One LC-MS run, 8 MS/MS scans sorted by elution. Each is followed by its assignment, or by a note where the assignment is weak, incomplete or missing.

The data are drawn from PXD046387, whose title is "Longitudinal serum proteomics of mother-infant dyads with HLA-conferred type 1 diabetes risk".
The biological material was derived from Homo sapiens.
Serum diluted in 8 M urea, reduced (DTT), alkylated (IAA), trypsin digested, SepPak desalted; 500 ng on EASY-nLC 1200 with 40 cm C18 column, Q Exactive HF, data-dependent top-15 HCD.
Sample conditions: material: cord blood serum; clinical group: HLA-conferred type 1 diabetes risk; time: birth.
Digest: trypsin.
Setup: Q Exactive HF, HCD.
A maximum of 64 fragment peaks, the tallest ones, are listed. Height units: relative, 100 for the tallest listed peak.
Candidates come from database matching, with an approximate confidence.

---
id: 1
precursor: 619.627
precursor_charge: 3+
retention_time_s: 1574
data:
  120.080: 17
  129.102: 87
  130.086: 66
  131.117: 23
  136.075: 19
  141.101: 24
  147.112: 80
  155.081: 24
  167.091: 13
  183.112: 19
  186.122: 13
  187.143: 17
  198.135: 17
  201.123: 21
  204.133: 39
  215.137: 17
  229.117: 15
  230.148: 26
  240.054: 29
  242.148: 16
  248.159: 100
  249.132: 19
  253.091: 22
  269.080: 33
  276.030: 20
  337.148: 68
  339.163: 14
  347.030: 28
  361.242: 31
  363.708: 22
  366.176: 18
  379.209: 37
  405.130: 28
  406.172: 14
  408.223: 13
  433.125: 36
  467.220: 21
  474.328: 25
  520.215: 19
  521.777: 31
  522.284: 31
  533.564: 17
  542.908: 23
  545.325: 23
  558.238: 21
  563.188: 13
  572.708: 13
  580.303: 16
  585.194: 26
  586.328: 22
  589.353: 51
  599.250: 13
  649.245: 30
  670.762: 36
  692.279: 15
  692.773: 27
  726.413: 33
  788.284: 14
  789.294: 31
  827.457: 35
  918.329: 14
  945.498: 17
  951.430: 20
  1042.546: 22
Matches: {"LQHLENELTHDIITK with an iron(III) ion in place of three protons (+52.911 Da) (unlocalised)": 0.90}
Taxon: Homo sapiens
Precursor neutral mass: 1855.859 Da
Fragment ions: 129.102 -> y1-H2O, 130.086 -> y1-NH3, 147.112 -> y1, 230.148 -> y2-H2O, 242.148 -> b2, 248.159 -> y2, 361.242 -> y3, 363.708 -> y6^2, 366.176 -> internal HDI, 379.209 -> b3, 467.220 -> internal LTHD, 474.328 -> y4, 589.353 -> y5, 692.279 -> b11^2, 726.413 -> y6, 788.284 -> b6, 827.457 -> y7

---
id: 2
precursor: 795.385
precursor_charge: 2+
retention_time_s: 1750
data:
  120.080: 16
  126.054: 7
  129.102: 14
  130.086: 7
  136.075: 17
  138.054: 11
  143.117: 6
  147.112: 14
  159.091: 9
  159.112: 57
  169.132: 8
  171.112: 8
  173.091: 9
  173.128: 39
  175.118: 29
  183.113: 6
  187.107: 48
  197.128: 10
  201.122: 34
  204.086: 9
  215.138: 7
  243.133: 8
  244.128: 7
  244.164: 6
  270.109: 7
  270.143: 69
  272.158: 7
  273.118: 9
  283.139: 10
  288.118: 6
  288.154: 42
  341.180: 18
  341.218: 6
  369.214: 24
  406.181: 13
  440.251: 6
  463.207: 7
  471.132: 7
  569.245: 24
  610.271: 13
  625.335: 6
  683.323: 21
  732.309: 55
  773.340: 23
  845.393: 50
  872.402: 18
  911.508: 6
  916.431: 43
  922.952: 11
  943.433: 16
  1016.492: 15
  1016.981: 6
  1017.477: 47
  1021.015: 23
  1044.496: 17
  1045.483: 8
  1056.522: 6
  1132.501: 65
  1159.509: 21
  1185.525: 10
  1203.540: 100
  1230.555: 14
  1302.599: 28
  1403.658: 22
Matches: {"LKSEDTALYYC[+57.0215]AR": 0.90, "KLSEDTALYYC[+57.0215]AR": 0.05}
The peaks leave doubt about the order of one residue pair.
Modified residues: carbamidomethylation on C11
Elemental formula: C69H108N18O23S
Calculated mass: 1588.7555 Da
Matched intensity: 28%
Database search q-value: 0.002
Precursor neutral mass: 1588.755 Da
Peptide ends: one end was not made by the enzyme
Residues the ladder does not order: L1-E4, C11-A12
Fragment ions, assuming the first: 136.075 -> immonium Y, 175.118 -> y1, 270.109 -> internal DTA-H2O, 288.118 -> internal DTA, 406.181 -> y3, 440.251 -> b4-H2O, 569.245 -> y4, 732.309 -> y5, 845.393 -> y6, 916.431 -> y7, 1017.477 -> y8, 1132.501 -> y9

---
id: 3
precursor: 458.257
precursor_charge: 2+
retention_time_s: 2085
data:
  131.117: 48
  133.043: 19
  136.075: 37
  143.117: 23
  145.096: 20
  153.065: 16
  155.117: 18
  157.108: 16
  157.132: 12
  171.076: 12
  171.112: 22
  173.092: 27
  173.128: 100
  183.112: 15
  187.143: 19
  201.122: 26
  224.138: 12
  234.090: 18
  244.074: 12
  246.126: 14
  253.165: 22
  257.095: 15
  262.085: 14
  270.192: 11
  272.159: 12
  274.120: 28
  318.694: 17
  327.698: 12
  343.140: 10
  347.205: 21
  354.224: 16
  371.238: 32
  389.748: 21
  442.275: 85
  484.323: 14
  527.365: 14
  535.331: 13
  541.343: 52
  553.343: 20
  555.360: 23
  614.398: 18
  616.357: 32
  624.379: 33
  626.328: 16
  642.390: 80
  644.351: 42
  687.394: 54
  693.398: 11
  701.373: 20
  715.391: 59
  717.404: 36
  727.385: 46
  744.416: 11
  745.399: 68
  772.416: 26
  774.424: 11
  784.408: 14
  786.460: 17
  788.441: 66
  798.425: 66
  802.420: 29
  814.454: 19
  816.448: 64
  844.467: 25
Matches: unidentified
Precursor neutral mass: 914.499 Da

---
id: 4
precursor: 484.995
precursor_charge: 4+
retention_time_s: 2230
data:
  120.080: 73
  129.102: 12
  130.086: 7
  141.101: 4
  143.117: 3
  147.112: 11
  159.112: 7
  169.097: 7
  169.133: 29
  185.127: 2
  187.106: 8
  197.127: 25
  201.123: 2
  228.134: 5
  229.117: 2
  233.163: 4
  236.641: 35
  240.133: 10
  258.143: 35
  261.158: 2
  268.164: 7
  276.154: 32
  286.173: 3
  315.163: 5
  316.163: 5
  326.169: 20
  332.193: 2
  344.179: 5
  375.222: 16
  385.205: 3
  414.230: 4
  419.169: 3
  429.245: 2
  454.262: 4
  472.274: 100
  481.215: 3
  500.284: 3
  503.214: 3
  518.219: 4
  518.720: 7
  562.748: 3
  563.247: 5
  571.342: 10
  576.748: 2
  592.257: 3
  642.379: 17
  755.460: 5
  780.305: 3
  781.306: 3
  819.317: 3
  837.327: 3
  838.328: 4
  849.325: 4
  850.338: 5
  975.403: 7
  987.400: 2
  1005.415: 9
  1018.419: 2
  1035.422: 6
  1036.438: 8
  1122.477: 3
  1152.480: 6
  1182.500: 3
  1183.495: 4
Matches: {"VSVQLEASPAFLAVPVEK with an iron(III) ion in place of three protons (+52.911 Da); the site is not settled": 0.90}
Taxon: Homo sapiens
Precursor neutral mass: 1935.951 Da
Fragment ions: 120.080 -> immonium F, 129.102 -> y1-H2O, 130.086 -> y1-NH3, 147.112 -> y1, 159.112 -> a2, 169.097 -> b2-H2O, 169.133 -> internal VP-CO, 185.127 -> internal LA, 187.106 -> b2, 197.127 -> internal VP, 201.123 -> internal VE-CO, 228.134 -> internal VQ, 229.117 -> internal VE, 233.163 -> internal FL-CO, 236.641 -> y4^2, 258.143 -> y2-H2O, 261.158 -> internal FL, 268.164 -> b3-H2O, 276.154 -> y2, 286.173 -> b3, 315.163 -> internal SVQ, 316.163 -> internal PAF, 326.169 -> internal PVE, 332.193 -> internal AFL, 375.222 -> y3, 414.230 -> b4, 429.245 -> internal PAFL, 454.262 -> y4-H2O, 472.274 -> y4, 500.284 -> internal PAFLA, 571.342 -> y5, 642.379 -> y6, 755.460 -> y7, 780.305 -> b7, 849.325 -> b8-H2O, 1035.422 -> b10, 1182.500 -> b11, 1183.495 -> b11+i

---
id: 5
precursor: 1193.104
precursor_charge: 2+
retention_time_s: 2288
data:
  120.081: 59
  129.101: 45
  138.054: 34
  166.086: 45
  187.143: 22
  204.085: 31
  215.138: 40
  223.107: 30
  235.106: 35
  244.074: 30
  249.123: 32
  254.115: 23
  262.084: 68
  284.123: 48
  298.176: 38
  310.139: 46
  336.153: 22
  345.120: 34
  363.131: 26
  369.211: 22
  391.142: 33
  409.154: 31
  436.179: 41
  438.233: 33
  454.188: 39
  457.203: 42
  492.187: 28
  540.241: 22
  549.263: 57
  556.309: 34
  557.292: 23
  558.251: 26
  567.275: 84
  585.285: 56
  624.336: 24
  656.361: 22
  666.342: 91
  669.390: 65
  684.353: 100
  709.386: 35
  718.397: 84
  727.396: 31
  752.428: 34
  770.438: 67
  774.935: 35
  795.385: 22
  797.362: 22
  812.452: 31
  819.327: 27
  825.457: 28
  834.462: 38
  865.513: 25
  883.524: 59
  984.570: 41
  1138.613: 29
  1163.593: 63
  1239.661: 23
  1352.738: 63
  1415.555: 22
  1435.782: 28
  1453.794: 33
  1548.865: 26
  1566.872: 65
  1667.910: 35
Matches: {"ESGPTLVKPTQTLTLTC[+57.0215]TFSGF": 0.99}
Modified residues: carbamidomethylation on C17
Elemental formula: C106H169N25O35S
Calculated mass: 2384.1934 Da
Matched intensity: 65%
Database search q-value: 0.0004
Taxon: Homo sapiens
Precursor neutral mass: 2384.193 Da
Peptide ends: one end was not made by the enzyme
Residues the ladder does not order: E1-L6, P9-Q11
Fragment ions: 120.081 -> immonium F, 166.086 -> y1, 187.143 -> internal TL-CO, 215.138 -> internal TL, 223.107 -> y2, 235.106 -> internal FS, 244.074 -> internal TC[+57.0215]-H2O, 249.123 -> internal TF, 262.084 -> internal TC[+57.0215], 310.139 -> y3, 336.153 -> internal TFS, 345.120 -> internal TC[+57.0215]T-H2O, 363.131 -> internal TC[+57.0215]T, 369.211 -> internal GPTL, 391.142 -> internal C[+57.0215]TF-H2O, 409.154 -> internal C[+57.0215]TF, 454.188 -> b5-H2O, 457.203 -> y4, 540.241 -> y5-H2O, 557.292 -> a6, 558.251 -> y5, 567.275 -> b6-H2O, 585.285 -> b6, 656.361 -> a7, 666.342 -> b7-H2O, 684.353 -> b7, 718.397 -> b14-H2O^2, 727.396 -> b14^2, 774.935 -> b15-H2O^2, 812.452 -> b8, 819.327 -> y7, 825.457 -> b16-H2O^2, 834.462 -> b16^2, 1138.613 -> b11, 1239.661 -> b12, 1352.738 -> b13, 1435.782 -> b14-H2O, 1453.794 -> b14, 1548.865 -> b15-H2O, 1566.872 -> b15, 1667.910 -> b16

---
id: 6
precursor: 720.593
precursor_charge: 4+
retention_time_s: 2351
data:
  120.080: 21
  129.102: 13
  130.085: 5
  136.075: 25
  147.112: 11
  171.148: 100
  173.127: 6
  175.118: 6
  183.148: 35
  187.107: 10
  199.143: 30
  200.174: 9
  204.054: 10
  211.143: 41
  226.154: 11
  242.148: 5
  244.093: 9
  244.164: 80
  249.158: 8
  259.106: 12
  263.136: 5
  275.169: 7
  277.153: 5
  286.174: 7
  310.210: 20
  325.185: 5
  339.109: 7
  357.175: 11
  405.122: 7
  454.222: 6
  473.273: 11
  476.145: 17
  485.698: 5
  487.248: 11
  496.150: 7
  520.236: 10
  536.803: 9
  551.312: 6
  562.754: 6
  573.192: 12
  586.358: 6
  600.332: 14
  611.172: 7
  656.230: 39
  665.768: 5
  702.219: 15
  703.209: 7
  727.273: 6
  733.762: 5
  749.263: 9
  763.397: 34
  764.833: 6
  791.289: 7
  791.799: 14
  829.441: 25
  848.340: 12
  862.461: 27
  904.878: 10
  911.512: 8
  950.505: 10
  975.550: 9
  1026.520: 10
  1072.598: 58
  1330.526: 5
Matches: {"VVSM[+15.9949]DENFHPLNELIPLVYIQDPK + an iron(III) ion in place of three protons (+52.911 Da) (site open)": 0.35}
Precursor neutral mass: 2878.343 Da
Fragment ions: 120.080 -> immonium F, 129.102 -> y1-H2O, 130.085 -> y1-NH3, 136.075 -> immonium Y, 147.112 -> y1, 171.148 -> a2, 183.148 -> internal PL-CO, 187.107 -> internal VS, 199.143 -> b2, 211.143 -> internal PL, 226.154 -> y2-H2O, 242.148 -> internal IQ, 244.093 -> internal EN, 244.164 -> y2, 249.158 -> internal YI-CO, 263.136 -> internal VY, 277.153 -> internal YI, 286.174 -> b3, 310.210 -> internal PLV, 325.185 -> internal PLN, 357.175 -> internal LNE, 473.273 -> internal PLVY, 487.248 -> y4, 520.236 -> internal YIQD, 536.803 -> y9^2, 586.358 -> internal PLVYI, 600.332 -> y5, 763.397 -> y6, 791.289 -> b13^2, 862.461 -> y7, 975.550 -> y8, 1072.598 -> y9

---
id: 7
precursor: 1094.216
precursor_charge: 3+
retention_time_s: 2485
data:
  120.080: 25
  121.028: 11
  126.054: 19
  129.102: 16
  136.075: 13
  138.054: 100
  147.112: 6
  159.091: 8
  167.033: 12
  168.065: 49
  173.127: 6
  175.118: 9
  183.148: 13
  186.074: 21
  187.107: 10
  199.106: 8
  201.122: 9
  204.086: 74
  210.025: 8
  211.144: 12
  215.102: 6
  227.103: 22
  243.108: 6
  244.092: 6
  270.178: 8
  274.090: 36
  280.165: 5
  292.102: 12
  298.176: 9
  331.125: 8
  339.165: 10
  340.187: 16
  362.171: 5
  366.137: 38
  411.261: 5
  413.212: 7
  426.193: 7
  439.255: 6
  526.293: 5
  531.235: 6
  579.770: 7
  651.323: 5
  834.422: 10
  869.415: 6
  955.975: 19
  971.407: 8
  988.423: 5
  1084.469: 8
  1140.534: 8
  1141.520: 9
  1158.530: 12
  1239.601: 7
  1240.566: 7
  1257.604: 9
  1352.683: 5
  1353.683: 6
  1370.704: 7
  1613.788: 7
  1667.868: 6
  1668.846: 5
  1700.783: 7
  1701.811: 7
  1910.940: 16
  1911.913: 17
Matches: {"QDSLSSQNQLGVLPLSWD[-18.0106]IPELVNM[+15.9949]GQWK": 0.20, "QDSLSSQNQLGVLPLSWDIPE[-18.0106]LVNM[+15.9949]GQWK": 0.05}
Localization is not certain.
Precursor neutral mass: 3279.626 Da
Fragment ions, assuming the first: 129.102 -> y1-H2O, 147.112 -> y1, 159.091 -> immonium W, 244.092 -> b2, 270.178 -> internal LGV, 280.165 -> internal PLS-H2O, 298.176 -> internal PLS, 331.125 -> b3, 340.187 -> internal IPE, 411.261 -> internal LPLS, 413.212 -> internal NQLG, 426.193 -> b4-H2O, 439.255 -> internal PELV, 531.235 -> b5, 955.975 -> y16^2, 971.407 -> b9-NH3, 988.423 -> b9, 1084.469 -> b10-NH3, 1140.534 -> b11-H2O, 1141.520 -> b11-NH3, 1158.530 -> b11, 1239.601 -> b12-H2O, 1240.566 -> b12-NH3, 1257.604 -> b12, 1352.683 -> b13-H2O, 1353.683 -> b13-NH3, 1370.704 -> b13, 1613.788 -> y13, 1667.868 -> b16, 1700.783 -> y14, 1910.940 -> y16

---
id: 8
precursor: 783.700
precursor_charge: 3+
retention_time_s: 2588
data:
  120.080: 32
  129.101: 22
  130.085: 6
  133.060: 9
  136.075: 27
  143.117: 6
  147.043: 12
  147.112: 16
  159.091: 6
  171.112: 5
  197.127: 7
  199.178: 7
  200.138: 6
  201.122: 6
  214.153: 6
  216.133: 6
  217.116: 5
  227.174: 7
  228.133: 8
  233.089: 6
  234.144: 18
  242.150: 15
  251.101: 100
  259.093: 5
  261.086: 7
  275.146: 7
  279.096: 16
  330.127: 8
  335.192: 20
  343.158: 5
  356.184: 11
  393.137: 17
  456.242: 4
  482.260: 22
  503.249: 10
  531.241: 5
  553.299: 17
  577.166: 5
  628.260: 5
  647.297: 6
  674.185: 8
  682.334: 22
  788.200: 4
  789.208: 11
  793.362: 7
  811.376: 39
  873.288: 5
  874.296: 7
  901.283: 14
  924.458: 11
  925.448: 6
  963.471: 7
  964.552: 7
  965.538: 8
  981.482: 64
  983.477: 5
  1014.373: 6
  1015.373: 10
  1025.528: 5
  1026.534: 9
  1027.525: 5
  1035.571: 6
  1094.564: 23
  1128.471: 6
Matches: {"DYNLNDILLQLGIEEAFTSK with an iron(III) ion in place of three protons (+52.911 Da); the site is not settled": 0.90}
Taxon: Homo sapiens
Precursor neutral mass: 2348.078 Da
Fragment ions: 120.080 -> immonium F, 129.101 -> y1-H2O, 130.085 -> y1-NH3, 136.075 -> immonium Y, 143.117 -> internal LG-CO, 147.112 -> y1, 159.091 -> y3-H2O^2, 171.112 -> internal LG, 199.178 -> internal IL-CO, 200.138 -> internal NL-CO, 214.153 -> internal LQ-CO, 216.133 -> y2-H2O, 217.116 -> y2-NH3, 227.174 -> internal IL, 228.133 -> internal NL, 234.144 -> y2, 242.150 -> internal LQ, 251.101 -> a2, 259.093 -> internal EE, 261.086 -> b2-H2O, 279.096 -> b2, 330.127 -> internal EEA, 335.192 -> y3, 393.137 -> b3, 482.260 -> y4, 553.299 -> y5, 682.334 -> y6, 788.200 -> b6, 793.362 -> y7-H2O, 811.376 -> y7, 873.288 -> a7, 901.283 -> b7, 924.458 -> y8, 963.471 -> y9-H2O, 981.482 -> y9, 1014.373 -> b8, 1094.564 -> y10